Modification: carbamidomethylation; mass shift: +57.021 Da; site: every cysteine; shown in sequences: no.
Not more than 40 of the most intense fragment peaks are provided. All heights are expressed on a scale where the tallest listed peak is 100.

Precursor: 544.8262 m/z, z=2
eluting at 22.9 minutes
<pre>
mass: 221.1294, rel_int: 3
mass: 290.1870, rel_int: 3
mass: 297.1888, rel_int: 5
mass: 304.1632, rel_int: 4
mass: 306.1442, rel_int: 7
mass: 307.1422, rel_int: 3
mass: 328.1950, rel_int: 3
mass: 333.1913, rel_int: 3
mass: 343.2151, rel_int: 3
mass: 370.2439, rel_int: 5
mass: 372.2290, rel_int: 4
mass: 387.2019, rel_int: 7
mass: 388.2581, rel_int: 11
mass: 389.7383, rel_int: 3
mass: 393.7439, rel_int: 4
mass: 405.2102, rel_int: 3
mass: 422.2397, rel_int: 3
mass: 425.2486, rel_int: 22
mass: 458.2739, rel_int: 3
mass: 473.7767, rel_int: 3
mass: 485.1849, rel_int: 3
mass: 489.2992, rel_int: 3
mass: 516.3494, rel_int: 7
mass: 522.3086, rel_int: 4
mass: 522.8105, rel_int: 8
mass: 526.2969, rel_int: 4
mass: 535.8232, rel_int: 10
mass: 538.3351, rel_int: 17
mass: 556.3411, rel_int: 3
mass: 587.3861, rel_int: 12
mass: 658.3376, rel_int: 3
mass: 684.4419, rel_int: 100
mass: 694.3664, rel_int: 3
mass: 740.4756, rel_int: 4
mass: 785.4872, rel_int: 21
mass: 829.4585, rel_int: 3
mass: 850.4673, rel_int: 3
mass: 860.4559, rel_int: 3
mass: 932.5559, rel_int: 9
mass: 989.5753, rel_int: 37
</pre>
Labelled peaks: 304.1632 is b3, 306.1442 is GFT internal, 328.1950 is AKQ internal, 370.2439 is y3-H2O, 387.2019 is b4-H2O, 388.2581 is y3, 405.2102 is b4, 425.2486 is PAKQ internal, 458.2739 is y8-NH3^2, 516.3494 is y4, 535.8232 is precursor-H2O^2, 538.3351 is PAKQL internal, 587.3861 is y5, 684.4419 is y6, 785.4872 is y7, 829.4585 is b8, 932.5559 is y8, 989.5753 is y9
Putative peptide: VGFTPAKQLK, 0.99
Modified residues: none | Calculated mass: 1087.6390 Da | Precursor mass error: -1.0 ppm | Source protein: DNA-binding protein HU (CCNA_02416, A0A0H3CAE3) | Position in protein: 78-87 | Taxon: Caulobacter vibrioides | Precursor neutral mass: 1087.638 Da

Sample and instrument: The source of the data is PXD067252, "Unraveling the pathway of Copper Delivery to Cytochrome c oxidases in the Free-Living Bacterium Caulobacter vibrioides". This sample is of Caulobacter vibrioides NA1000 origin. Conditions of this sample: strain: NA1000; material: whole cells. Peptides were generated by digestion with trypsin. The mass spectrometer was timsTOF Pro.